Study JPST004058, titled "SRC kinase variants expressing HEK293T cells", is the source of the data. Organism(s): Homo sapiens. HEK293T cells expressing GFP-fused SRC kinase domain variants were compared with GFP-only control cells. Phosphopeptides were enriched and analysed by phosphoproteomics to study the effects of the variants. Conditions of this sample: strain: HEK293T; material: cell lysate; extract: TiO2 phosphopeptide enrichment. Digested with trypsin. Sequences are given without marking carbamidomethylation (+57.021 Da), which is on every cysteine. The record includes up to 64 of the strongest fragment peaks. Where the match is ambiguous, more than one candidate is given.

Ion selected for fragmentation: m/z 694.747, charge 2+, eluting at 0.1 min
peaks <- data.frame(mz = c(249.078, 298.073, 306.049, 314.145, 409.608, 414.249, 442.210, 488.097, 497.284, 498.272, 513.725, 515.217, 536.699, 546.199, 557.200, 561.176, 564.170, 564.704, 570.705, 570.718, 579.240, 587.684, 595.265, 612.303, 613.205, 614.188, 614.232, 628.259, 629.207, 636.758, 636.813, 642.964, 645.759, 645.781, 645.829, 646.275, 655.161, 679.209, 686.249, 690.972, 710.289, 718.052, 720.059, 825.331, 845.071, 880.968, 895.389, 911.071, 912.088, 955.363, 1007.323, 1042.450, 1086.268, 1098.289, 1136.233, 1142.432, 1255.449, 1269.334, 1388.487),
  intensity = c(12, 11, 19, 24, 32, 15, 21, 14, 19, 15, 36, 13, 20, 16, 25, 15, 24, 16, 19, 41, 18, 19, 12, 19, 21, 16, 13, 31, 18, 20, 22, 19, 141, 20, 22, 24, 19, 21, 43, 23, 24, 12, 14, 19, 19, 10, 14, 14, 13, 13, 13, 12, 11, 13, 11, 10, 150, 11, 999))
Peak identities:
mz,ion
679.21,y6
414.25,b3 +KRE
595.27,b4 +T[Phospho]
710.29,b5 +D
570.72,b9 2+
1255.45,b10 +D
497.28,b4-H3PO4
1042.45,b9-H3PO4
579.24,b10-H3PO4 2+
645.76,precursor-H3PO4 2+
1388.49,precursor
Interpretation: KRET[Phospho]DDEGEDD [secure]
Modified residues: phosphorylation on T4; Calculated mass: 1387.4777 Da; Bonds covered: 5 of 10; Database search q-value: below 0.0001; From protein: Acidic leucine-rich nuclear phosphoprotein 32 family member B (ANP32B, Q92688); Species: Homo sapiens; Measured neutral mass: 1387.479 Da; Order not fixed by the main ion series: K1-E3, D6-E9